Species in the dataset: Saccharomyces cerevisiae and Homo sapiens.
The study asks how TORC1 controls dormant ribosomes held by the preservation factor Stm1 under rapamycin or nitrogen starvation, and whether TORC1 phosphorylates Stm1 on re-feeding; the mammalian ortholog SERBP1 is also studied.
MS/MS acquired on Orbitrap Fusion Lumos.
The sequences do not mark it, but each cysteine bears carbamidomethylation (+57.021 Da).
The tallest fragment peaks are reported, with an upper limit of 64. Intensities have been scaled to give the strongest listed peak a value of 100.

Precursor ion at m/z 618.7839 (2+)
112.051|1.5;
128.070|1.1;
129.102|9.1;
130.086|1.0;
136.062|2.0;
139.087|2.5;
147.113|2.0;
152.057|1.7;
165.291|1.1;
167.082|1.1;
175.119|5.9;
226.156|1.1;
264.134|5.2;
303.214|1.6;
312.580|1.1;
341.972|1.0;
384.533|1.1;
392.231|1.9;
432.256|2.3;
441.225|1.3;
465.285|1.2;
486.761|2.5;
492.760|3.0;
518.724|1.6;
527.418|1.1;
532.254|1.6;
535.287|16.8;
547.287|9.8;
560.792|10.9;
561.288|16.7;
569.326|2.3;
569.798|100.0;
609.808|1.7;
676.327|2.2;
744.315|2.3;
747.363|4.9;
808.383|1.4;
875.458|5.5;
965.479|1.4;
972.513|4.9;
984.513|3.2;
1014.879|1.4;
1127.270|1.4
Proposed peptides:
  S[Phospho]PPKADEKER	high, 99%
Modified residues: phosphorylation on S1; Elemental formula: C48H82N15O21P; Monoisotopic mass: 1235.5547 Da; Error: -1.2 ppm; Share of listed intensity explained: 63%
Fragment annotation: y_1 175.119, y_3 432.256, y_5 676.327, y_6 747.363, y_7 875.458, y_8 972.513, y_8++ 486.761, y_9++ 535.287, b_2-H3PO4 167.082, b_3-H3PO4 264.134, b_4-H3PO4 392.231, prec-H3PO4++ 569.798, int PK 226.156